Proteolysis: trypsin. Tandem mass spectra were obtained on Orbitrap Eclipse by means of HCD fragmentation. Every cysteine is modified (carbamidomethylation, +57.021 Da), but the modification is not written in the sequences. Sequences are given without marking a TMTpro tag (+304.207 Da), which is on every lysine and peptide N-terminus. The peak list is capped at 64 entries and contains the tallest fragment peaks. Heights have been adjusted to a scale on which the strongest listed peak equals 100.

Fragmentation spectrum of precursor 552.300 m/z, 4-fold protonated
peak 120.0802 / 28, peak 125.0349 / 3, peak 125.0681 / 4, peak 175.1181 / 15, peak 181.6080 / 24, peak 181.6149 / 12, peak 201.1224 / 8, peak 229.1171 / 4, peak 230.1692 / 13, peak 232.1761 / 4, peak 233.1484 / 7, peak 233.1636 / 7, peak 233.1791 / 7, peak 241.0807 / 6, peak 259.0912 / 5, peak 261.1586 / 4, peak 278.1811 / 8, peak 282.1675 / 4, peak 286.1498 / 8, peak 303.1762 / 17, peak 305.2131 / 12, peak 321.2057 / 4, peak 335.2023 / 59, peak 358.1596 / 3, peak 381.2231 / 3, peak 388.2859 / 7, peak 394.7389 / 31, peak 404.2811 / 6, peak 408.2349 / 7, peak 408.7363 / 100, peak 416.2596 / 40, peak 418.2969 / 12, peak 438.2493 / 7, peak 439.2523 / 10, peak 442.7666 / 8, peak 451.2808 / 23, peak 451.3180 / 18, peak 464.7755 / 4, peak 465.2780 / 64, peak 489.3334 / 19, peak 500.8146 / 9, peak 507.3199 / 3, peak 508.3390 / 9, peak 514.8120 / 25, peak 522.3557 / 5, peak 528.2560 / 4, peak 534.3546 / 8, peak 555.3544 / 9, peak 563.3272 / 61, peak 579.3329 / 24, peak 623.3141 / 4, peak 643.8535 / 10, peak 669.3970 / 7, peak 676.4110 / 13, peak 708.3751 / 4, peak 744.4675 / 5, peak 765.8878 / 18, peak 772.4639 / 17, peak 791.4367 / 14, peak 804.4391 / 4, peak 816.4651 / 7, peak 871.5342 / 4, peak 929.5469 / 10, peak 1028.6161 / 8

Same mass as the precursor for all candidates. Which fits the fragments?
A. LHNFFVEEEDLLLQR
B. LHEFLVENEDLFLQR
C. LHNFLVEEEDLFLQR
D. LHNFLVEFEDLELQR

C, that is, LHNFLVEEEDLFLQR.

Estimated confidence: high
Peak identities:
175.12 y1
303.18 y2
416.26 y3
563.33 y4
282.17 y4++
676.41 y5
791.44 y6
418.30 b1
555.35 b2
278.18 b2++
669.40 b3
335.20 b3++
816.47 b4
408.74 b4++
929.55 b5
465.28 b5++
1028.62 b6
514.81 b6++
579.33 b7++
643.85 b8++
708.38 b9++
765.89 b10++
286.15 y2-NH3
201.12 internal-VE-CO
229.12 internal-VE
233.16 internal-FL-CO
241.08 internal-EE-H2O
259.09 internal-EE
261.16 internal-FL
358.16 internal-VEE
120.08 imm(F)
305.21 cleaved tag